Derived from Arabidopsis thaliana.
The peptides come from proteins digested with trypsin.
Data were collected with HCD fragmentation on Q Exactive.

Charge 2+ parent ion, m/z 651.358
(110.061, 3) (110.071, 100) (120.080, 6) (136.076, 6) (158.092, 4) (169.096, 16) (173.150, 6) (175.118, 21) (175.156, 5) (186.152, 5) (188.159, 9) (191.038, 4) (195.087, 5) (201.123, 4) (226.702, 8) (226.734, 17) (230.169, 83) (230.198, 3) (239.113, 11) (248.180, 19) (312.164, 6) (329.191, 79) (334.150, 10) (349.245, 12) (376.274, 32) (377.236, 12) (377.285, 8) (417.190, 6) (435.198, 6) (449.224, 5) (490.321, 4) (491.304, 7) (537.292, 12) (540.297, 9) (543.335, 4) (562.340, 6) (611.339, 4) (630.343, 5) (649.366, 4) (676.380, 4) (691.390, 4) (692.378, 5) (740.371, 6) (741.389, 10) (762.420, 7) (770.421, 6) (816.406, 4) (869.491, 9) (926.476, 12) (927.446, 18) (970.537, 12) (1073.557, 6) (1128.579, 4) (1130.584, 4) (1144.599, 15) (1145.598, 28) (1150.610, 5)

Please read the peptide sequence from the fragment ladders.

The precursor appears at m/z 651.358 with charge 2+; its neutral mass is 1300.701 Da.

y series, read from the C-terminus, starting from water plus a proton (19.018):
y1 376.274: +357.256 = K(+229.16)
y2 491.304: +115.030 = D
y3 562.340: +71.036 = A
y4 691.390: +129.050 = E
y5 762.420: +71.030 = A
Difference between MH+ and the last y ion: 539.29 = possibly F + Y, after taking off the terminal +229.16 (order not shown)

b fragments, read from the N-terminus, starting with one proton (1.007):
b1 377.236: +376.229 = F with the terminal +229.16
b2 540.297: +163.061 = Y
b3 611.339: +71.042 = A
b4 740.371: +129.032 = E
From the last b ion to the whole peptide (MH+, less water): 543.33 = possibly K(+229.16) + W (order not shown)

The assignment is (tmt)-FYAEADK(tmt), and calculation gives its mass as 1300.707 Da.

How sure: 99%
Interpreted peaks: 376.274 [y1], 491.304 [y2], 562.340 [y3], 691.390 [y4], 762.420 [y5], 377.236 [b1], 540.297 [b2], 611.339 [b3], 740.371 [b4], 926.476 [b6], 349.245 [a1], 120.080 [imm F], 136.076 [imm Y], 230.169 [tag ion]